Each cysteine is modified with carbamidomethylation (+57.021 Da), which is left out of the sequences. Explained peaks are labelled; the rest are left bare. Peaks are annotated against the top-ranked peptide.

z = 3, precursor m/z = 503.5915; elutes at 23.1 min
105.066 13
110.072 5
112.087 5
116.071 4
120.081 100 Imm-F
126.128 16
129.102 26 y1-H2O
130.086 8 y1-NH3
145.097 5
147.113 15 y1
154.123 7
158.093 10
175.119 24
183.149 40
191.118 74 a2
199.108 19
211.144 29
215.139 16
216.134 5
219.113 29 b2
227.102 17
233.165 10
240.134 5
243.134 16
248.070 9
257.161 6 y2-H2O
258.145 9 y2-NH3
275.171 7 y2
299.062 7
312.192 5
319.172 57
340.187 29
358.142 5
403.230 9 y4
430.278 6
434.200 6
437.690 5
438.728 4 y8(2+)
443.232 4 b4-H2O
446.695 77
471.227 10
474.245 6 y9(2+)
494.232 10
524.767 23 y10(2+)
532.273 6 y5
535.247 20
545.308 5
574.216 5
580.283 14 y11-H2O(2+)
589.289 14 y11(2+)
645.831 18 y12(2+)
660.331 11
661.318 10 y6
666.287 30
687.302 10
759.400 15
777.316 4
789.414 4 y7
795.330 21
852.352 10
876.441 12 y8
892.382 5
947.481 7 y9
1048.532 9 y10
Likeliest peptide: AFLETASKEEGAQK (99%)
PTMs: none; Calculated mass: 1507.7518 Da; Mass error: +0.6 ppm; Share of listed intensity explained: 41%; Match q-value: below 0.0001; Organism: Myxococcus xanthus; Neutral mass: 1507.753 Da

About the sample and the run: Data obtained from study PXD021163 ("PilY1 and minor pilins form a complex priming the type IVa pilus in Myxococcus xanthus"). The sample material stems from Myxococcus xanthus DK 1622. Sample conditions: strain: DK1622 derivative. Digestion of the proteins employed trypsin. Recorded on Q Exactive.